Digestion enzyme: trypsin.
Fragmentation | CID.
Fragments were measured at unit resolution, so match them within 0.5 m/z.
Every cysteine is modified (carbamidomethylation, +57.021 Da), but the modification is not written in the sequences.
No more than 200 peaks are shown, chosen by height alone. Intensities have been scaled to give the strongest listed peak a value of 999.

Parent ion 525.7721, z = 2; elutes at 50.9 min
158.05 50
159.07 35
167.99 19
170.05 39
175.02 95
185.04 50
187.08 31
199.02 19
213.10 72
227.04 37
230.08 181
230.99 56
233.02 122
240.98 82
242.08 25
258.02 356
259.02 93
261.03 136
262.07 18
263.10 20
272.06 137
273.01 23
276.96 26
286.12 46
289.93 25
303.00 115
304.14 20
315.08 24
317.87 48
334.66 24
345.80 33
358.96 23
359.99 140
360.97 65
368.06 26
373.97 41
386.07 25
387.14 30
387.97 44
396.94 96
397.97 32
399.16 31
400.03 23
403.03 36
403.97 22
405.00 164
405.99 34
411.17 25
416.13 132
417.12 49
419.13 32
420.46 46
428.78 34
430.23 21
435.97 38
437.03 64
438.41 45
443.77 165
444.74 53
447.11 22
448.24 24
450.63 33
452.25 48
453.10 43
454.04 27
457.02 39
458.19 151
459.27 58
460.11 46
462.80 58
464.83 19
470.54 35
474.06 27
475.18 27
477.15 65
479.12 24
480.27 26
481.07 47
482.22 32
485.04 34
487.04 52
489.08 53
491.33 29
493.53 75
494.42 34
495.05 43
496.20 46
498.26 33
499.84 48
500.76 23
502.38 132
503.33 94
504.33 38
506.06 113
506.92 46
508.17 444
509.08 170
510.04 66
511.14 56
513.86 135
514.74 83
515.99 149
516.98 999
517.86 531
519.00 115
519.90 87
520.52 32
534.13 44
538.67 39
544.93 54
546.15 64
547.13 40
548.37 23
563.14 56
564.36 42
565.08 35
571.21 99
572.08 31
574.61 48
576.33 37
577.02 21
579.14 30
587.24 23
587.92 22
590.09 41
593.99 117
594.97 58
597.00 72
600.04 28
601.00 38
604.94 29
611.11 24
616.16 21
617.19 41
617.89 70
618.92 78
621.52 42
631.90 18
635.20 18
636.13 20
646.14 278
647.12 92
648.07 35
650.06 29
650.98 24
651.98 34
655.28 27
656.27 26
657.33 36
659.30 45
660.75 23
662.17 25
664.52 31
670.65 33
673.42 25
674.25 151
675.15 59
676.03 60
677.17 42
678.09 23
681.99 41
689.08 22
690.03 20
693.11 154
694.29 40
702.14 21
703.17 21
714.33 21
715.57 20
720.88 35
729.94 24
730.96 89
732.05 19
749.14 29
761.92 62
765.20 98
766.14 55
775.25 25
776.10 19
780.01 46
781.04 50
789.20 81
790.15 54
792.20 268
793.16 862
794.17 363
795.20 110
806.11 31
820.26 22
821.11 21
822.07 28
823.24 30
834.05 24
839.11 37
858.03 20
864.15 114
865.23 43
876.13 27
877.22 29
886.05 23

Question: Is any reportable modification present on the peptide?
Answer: No, none to report.

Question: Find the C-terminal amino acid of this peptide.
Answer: Arginine, R.

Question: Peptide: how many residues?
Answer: 8 amino acid residues.

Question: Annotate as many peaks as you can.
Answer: 175.02: y1 +R | 303.00: y2 +Q | 416.13: y3 +L | 646.14: y5 +ET | 793.16: y6 +F | 864.15: y7 +A | 258.02: b2 +WA | 405.00: b3 +F | 534.13: b4 +E | 506.06: a4 | 405.99: b3 13C | 417.12: y3 13C | 647.12: y5 13C | 794.17: y6 13C | 865.23: y7 13C

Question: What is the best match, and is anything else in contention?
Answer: WAFETLQR
Match confidence: 0.99

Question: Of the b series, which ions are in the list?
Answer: b2, b3 and b4.

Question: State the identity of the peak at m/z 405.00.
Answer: The peak at m/z 405.00 comes from b3, that is, the first 3 residues (WAF), charge 1+.